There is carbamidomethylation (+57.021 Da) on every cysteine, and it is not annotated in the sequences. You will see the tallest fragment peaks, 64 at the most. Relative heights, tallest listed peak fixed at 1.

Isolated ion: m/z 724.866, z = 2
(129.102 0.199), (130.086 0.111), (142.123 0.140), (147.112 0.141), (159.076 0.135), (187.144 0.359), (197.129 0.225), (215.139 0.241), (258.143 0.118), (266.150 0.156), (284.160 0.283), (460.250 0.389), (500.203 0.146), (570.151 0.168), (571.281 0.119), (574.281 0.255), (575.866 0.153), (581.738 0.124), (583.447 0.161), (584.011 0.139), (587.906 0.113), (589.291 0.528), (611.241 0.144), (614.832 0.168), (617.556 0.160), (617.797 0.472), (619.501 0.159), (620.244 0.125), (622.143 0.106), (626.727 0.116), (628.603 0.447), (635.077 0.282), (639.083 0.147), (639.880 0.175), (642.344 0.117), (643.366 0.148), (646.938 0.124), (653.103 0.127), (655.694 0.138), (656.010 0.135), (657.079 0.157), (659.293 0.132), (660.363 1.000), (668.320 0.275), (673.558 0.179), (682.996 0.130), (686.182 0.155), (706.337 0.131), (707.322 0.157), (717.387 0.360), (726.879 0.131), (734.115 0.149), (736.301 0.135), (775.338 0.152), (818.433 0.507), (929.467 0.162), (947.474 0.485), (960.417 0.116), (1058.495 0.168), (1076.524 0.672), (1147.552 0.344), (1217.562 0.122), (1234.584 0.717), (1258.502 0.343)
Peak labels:
147.11: y1 +K
460.25: y4 +GQQ
589.29: y5 +E
717.39: y6 +K
818.43: y7 +T
947.47: y8 +E
1076.52: y9 +E
1147.55: y10 +A
574.28: y10 2+
1234.58: y11 +S
617.80: y11 2+
668.32: y12 2+ +T
215.14: b2 +LT
129.10: y1-H2O
130.09: y1-NH3
258.14: y2-NH3
571.28: y5-H2O
929.47: y8-H2O
1217.56: y11-NH3
197.13: b2-H2O
284.16: b3-H2O
187.14: a2
159.08: int SA
Likeliest peptide: LTSAEETKEGQQK
Chance of being right: 0.99
Chemical formula: C59H101N17O25 | Bond coverage: 10 of 12 | From protein: Uncharacterized protein (g.18179, A0A1B6FYU9) | Neutral mass: 1447.717 Da

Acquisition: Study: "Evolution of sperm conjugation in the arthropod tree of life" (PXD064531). The sample: organism: Cuerna striata; material: spermatostyles (pooled from several males); extract: SDS-PAGE gel slice, in-gel tryptic digest; fraction: gel slice 2. The proteins had been digested by trypsin. Data were collected on Orbitrap Fusion Lumos.